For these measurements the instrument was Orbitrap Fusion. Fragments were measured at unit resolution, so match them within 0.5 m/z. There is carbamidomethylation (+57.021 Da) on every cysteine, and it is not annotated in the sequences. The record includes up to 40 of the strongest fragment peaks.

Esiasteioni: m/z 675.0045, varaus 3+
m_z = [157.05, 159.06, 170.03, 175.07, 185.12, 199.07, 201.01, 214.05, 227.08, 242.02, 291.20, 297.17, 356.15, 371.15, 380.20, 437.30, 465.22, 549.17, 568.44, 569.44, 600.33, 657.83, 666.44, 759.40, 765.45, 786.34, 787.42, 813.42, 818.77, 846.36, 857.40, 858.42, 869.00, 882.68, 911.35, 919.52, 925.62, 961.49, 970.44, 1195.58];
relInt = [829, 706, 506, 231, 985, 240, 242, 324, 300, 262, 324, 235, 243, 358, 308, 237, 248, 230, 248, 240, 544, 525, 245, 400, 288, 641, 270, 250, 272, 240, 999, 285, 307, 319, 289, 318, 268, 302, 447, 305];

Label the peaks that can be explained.
157.05  a2
185.12  b2
297.17  y3
380.20  b4-H2O or y7++
549.17  y5
600.33  b6
759.40  y7
813.42  y15++
846.36  y8
961.49  y9

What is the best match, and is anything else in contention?
* ALVNTTGYQNDSPLHDAAK[Label:13C(6)15N(2)], probability 0.99